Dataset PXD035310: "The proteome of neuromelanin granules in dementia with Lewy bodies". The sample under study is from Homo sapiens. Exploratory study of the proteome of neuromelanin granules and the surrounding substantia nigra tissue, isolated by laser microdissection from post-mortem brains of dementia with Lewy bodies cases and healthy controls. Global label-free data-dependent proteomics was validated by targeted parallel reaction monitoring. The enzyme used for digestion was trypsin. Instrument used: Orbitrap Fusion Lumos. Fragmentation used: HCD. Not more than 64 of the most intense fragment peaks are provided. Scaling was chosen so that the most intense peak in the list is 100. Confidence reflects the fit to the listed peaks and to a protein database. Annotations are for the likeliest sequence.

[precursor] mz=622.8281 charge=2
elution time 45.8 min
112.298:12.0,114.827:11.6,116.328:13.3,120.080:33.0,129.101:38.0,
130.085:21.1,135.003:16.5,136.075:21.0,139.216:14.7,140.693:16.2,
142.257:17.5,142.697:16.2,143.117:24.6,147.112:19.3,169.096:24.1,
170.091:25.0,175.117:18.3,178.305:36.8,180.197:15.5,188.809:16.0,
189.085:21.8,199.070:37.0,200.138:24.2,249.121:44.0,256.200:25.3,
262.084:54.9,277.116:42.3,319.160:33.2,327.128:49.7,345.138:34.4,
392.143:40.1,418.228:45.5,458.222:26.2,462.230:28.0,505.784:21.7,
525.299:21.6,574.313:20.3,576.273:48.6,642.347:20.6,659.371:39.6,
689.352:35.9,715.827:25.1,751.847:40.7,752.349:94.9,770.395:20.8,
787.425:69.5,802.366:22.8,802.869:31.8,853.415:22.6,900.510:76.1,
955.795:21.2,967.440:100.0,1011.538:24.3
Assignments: y1 at 147.112, y2 at 319.160, y3 at 418.228, y5 at 659.371, y6 at 787.425, y7 at 900.510, b3 at 345.138, b4 at 458.222, y1-H2O at 129.101, y1-NH3 at 130.085, y5-NH3 at 642.347, y6-NH3 at 770.395, y8-NH3 at 1011.538, y8-H2O++ at 505.784, b2-H2O at 199.070, b3-H2O at 327.128, a2 at 189.085
Best candidate: DTQLQQIVD[+57.0215]K
Est. probability: 90%
Share of listed intensity explained: 36% | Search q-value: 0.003 | Measured neutral mass: 1243.642 Da | Residues whose order the peaks leave open: D1-Q3, Q6-I7